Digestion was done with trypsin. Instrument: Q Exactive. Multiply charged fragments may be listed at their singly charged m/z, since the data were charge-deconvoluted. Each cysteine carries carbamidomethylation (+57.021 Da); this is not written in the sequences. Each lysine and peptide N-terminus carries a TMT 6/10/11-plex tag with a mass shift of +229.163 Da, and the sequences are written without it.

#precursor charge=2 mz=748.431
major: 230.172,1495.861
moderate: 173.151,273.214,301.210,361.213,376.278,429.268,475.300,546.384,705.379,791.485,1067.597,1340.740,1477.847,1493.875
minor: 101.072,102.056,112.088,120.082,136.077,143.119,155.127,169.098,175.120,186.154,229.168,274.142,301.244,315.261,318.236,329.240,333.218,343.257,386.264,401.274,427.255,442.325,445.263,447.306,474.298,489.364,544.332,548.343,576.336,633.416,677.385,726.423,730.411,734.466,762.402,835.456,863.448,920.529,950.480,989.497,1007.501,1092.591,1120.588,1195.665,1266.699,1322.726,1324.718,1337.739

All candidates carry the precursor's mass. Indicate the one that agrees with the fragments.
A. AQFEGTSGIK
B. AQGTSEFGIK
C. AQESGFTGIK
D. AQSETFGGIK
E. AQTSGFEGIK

A, i.e. AQFEGTSGIK.

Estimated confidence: high
Peak annotations:
* 101.072 = imm(Q)
* 102.056 = imm(E)
* 120.082 = imm(F)
* 230.172 = cleaved tag
* 273.214 = a1
* 301.210 = b1
* 376.278 = y1
* 401.274 = a2
* 429.268 = b2
* 489.364 = y2
* 546.384 = y3
* 548.343 = a3
* 576.336 = b3
* 633.416 = y4
* 677.385 = a4
* 705.379 = b4
* 734.466 = y5
* 762.402 = b5
* 791.485 = y6
* 835.456 = a6
* 863.448 = b6
* 920.529 = y7
* 950.480 = b7
* 989.497 = b8-H2O
* 1007.501 = b8
* 1067.597 = y8
* 1092.591 = a9
* 1120.588 = b9
* 1195.665 = y9
* 1495.861 = parent